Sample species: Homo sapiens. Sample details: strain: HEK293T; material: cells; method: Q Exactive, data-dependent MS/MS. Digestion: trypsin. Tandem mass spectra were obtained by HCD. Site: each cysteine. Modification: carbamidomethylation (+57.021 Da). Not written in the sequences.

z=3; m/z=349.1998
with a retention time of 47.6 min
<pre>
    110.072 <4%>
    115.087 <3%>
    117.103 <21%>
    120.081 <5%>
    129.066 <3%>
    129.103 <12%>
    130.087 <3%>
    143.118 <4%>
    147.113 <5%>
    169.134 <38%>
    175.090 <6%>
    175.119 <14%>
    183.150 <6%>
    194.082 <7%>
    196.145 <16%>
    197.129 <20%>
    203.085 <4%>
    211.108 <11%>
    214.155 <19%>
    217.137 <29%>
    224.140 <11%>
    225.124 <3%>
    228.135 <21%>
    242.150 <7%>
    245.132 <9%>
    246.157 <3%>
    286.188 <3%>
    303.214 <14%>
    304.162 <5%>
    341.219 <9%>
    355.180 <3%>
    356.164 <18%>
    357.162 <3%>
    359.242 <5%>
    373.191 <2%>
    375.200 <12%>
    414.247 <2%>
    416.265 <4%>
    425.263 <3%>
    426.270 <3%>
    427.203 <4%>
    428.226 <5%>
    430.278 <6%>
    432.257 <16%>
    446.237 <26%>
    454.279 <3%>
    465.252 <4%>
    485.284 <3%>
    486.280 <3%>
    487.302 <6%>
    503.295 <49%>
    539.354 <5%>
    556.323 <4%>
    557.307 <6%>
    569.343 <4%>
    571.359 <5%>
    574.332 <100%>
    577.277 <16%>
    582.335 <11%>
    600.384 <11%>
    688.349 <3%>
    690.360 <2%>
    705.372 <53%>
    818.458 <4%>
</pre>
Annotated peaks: y1 +K (147.113) | y2 +R (303.214) | y3 +E (432.257) | y4 +A (503.295) | y5 +A (574.332) | y6 +M (705.372) | y7 +L (818.458) | b2 +VQ (228.135) | b3 +L (341.219) | y1-H2O (129.103) | y1-NH3 (130.087) | y2-NH3 (286.188) | y3-H2O (414.247) | y4-H2O (485.284) | y5-H2O (556.323) | y5-NH3 (557.307) | y6-NH3 (688.349) | y8-NH3 2+ (465.252) | b2-NH3 (211.108) | internal MA-CO (175.090) | internal MA (203.085) | internal QL-CO (214.155) | internal LM-CO (217.137) | internal QL (242.150) | internal LM (245.132) | internal QLM (373.191) | internal AAER (428.226)
Peptide: VQLMAAERK (99%)
Modified residues: none
Molecular formula: C44H80N14O13S
Precursor mass error: +2.5 ppm
Organism: Homo sapiens
Neutral mass: 1044.578 Da
Stretches of unproven order: V1-Q2